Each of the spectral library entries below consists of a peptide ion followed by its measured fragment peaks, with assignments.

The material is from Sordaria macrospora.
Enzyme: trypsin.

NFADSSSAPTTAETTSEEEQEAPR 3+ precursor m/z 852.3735
1074.469;100 (y9),
272.171;93 (y2),
1175.515;62 (y10),
858.393;62 (y7),
234.124;60 (a2),
987.438;56 (y8),
343.208;54 (y3),
1276.563;53 (y11),
729.354;44 (y6),
262.119;40 (b2),
472.253;25 (y4),
600.310;24 (y5),
1405.612;23 (y12),
333.154;21 (b3),
500.235;20 (int PTTAE),
780.312;20 (b8),
762.299;18 (b8-H2O),
583.276;17 (y5-NH3),
175.120;15 (y1),
745.276;13,
282.145;11,
601.298;11,
1477.607;11,
448.179;10 (b4),
1776.765;9,
1476.621;8 (y13),
1739.762;8,
744.286;7,
970.414;7 (y8-NH3),
1757.747;7,
264.135;6,
371.192;6 (int APTT),
666.301;6,
879.894;6 (y16-NH3(2+)),
1388.576;6 (y12-NH3),
196.830;6,
535.214;5 (b5),
316.128;5 (b3-NH3),
1157.488;5 (y10-H2O),
604.235;5 (b6-H2O),
1775.799;5 (y16),
255.144;5 (y2-NH3),
1057.443;5 (y9-NH3),
301.835;4,
258.107;4 (int EQ),
888.897;4,
861.305;4,
334.148;4,
622.252;4 (b6),
1056.458;4 (y9-H2O),
684.313;4,
969.423;4 (y8-H2O),
245.091;4 (b2-NH3),
1387.590;4 (y12-H2O),
1240.543;4,
302.134;4 (int TAE),
1459.617;4 (y13-NH3),
840.379;4 (y7-H2O),
1578.678;4,
2457.420;4,
201.087;4 (int AE),
217.099;3,
353.181;3,
1679.701;3 (b17-H2O)
Certainty: very high, 99%